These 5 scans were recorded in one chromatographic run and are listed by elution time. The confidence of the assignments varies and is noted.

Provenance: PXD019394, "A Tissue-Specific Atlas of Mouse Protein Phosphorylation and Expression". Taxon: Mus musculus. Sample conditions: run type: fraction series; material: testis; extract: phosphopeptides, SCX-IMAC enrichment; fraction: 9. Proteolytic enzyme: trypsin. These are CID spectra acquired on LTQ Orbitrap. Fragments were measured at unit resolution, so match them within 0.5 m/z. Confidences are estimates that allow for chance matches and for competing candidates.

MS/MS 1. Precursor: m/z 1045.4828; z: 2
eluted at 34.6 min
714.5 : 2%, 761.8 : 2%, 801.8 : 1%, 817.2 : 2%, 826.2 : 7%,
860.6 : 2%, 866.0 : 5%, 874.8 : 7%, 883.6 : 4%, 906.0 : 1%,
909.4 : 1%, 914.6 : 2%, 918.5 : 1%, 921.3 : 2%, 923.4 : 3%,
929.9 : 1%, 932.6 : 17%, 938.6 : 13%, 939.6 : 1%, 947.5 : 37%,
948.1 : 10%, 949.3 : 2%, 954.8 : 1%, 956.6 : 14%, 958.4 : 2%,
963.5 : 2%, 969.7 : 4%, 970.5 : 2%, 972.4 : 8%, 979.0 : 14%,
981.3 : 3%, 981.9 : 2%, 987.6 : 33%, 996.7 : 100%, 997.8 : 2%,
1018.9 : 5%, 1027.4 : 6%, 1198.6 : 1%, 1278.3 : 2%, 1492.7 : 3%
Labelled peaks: 714.5: y6+, 923.4: b17-H3PO4++, 958.4: y16++, 972.4: b17++, 996.7: parent-H3PO4++
Match: SSS[+79.9663]PVTELTARS[+79.9663]PVKQDK
Chance of being right: 0.75
Alternatives: S[+79.9663]SSPVTELTARS[+79.9663]PVKQDK, 0.10; SS[+79.9663]SPVTELTARS[+79.9663]PVKQDK, 0.05
The doubt is over which residue is modified.
Precursor neutral mass: 2088.951 Da

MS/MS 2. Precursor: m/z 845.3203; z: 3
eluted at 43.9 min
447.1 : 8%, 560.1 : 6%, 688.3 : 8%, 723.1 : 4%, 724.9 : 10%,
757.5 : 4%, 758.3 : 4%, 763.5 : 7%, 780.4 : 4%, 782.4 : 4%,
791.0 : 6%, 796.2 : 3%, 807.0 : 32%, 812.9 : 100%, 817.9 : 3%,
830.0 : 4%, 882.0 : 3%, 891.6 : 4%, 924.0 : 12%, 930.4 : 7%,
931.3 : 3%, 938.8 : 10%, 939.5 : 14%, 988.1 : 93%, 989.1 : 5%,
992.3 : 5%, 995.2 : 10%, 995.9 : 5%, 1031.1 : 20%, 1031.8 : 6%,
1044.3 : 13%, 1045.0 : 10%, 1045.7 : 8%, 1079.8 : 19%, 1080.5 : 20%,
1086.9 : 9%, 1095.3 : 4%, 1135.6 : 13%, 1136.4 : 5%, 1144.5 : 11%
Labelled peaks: 447.1: b4+, 560.1: b5+, 758.3: b7-H3PO4+, 782.4: y12++, 791.0: y13-H3PO4++, 807.0: y19+++, 812.9: parent-H3PO4+++, 938.8: y15-H3PO4++, 988.1: y15++, 1031.1: y17-H3PO4++ or b17-H2O++, 1044.3: y16++ or a9+, 1079.8: y17++, 1095.3: y18-H3PO4++, 1135.6: y18-H2O++, 1144.5: y18++
Match: DMEAIS[+79.9663]EDTDFEEEDEIT[+79.9663]KK
Chance of being right: 0.50
Alternatives: DMEAIS[+79.9663]EDT[+79.9663]DFEEEDEITKK, 0.35; DMEAISEDT[+79.9663]DFEEEDEIT[+79.9663]KK, 0.05
The doubt is over which residue is modified.
Precursor neutral mass: 2532.939 Da

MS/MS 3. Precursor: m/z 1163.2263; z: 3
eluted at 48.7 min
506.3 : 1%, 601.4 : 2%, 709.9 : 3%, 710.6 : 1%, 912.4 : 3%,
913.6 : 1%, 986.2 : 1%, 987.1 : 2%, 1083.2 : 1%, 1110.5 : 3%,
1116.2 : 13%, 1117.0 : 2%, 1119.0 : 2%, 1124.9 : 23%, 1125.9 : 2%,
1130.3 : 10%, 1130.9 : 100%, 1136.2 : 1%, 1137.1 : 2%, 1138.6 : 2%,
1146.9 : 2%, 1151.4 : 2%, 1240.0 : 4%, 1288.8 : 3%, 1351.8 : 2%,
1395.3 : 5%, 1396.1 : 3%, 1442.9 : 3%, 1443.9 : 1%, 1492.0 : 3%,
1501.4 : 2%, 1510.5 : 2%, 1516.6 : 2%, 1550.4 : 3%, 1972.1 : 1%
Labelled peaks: 709.9: y12-H3PO4++, 912.4: b8+, 1130.9: parent-H3PO4+++, 1240.0: y22-H3PO4++, 1288.8: y22++, 1395.3: b25-H3PO4++, 1442.9: y26-H3PO4++, 1492.0: y26++, 1501.4: b27-H3PO4++, 1550.4: b27++
Match: [+42.0106]-SYGRPPPDVEGMTSLKVDNLTYRTS[+79.9663]PDTLR
Chance of being right: 0.65
Alternatives: [+42.0106]-SYGRPPPDVEGMTSLKVDNLT[+79.9663]YRTSPDTLR, 0.10; [+42.0106]-SYGRPPPDVEGMTSLKVDNLTYRT[+79.9663]SPDTLR, 0.10
The doubt is over which residue is modified.
Precursor neutral mass: 3486.657 Da

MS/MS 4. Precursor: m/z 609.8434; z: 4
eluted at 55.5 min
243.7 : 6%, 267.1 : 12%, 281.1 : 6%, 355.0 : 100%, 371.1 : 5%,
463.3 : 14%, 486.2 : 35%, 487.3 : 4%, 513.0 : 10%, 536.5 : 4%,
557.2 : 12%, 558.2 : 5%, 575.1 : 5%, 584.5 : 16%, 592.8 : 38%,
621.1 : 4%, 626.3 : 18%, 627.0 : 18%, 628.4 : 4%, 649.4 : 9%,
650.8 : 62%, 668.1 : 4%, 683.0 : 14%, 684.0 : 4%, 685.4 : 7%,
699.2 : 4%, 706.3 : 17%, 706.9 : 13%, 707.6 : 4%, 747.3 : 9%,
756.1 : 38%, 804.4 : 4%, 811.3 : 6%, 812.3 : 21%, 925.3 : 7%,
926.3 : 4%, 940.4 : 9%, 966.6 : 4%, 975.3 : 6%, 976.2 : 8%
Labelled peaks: 243.7: y4++, 371.1: y3-H2O+, 463.3: b8++, 486.2: y4+, 487.3: y4+ 13C, 513.0: b9++, 557.2: y5+, 558.2: y5+ 13C, 592.8: y10++, 627.0: b11++, 649.4: y11++, 685.4: y6+, 699.2: b6+, 706.9: y12++, 747.3: b13++ or y13-H2O++, 756.1: y13++, 812.3: b7+, 940.4: b16++, 976.2: b17++
Match: [+42.0106]-ATLKDQLIVDLLKEEQAPQNK
Chance of being right: 0.90
Alternatives: nothing close
Error: +7.1 ppm
Intensity explained: 47%
Precursor neutral mass: 2435.344 Da

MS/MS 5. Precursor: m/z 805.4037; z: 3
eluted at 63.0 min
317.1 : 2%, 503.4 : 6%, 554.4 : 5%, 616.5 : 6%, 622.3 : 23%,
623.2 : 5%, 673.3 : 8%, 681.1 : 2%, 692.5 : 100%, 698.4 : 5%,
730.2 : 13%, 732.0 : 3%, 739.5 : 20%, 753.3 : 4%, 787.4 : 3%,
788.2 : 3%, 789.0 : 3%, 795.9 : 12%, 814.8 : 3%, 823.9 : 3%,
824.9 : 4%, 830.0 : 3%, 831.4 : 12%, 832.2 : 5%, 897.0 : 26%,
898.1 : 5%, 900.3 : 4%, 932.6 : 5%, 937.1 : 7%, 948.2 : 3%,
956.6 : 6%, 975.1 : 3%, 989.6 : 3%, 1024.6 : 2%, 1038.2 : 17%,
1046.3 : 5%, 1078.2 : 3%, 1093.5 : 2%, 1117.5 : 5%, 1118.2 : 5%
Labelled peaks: 503.4: y4+, 616.5: y5+, 673.3: y6+, 692.5: y19+++, 730.2: y20+++, 739.5: y13++, 753.3: b7+, 795.9: y14++, 814.8: b15++, 831.4: y15++, 897.0: y16++, 932.6: y17++, 956.6: b18++, 989.6: y18++, 1024.6: b10+, 1038.2: y19++
Match: [-17.0265]-QDLPNAMAISEMTDKLGLQSLR
Chance of being right: 0.99
Alternatives: nothing close
Error: -3.7 ppm
Intensity explained: 69%
Precursor neutral mass: 2413.189 Da